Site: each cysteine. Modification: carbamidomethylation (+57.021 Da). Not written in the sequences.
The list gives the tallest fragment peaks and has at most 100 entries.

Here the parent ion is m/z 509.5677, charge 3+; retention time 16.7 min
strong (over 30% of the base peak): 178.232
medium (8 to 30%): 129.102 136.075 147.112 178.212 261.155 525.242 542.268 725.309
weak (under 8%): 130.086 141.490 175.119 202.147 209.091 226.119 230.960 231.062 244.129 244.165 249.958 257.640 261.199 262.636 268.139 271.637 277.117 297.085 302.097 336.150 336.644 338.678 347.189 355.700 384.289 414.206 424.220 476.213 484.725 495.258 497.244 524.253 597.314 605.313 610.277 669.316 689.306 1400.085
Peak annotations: 147.112 (y1 +K), 261.155 (y2 +N), 424.220 (y3 +Y), 495.258 (y4 +A), 610.277 (y5 +D), 725.309 (y6 +D), 414.206 (b3 +QRE), 542.268 (b4 +Q), 271.637 (b4++), 689.306 (b5 +M(+15.99)), 129.102 (y1-H2O), 130.086 (y1-NH3), 244.129 (y2-NH3), 268.139 (b2-NH3), 524.253 (b4-H2O), 525.242 (b4-NH3), 262.636 (b4-H2O++), 336.150 (b5-H2O++), 336.644 (b5-NH3++), 302.097 (internal-DDA), 136.075 (imm Y)
Peptide call: QREQM(+15.99)LDDAYNK (high)
Elemental formula: C62H99N19O24S
Bond coverage: 9 of 11
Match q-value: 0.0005
Measured neutral mass: 1525.681 Da
Order not fixed by the main ion series: Q1-E3

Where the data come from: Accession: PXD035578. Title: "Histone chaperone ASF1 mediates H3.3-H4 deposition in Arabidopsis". The sample comes from Arabidopsis thaliana. Recorded for this sample: strain: Col-0; method: IP-MS, 140 min gradient, Orbitrap. Protease used: trypsin. Fragmentation | HCD.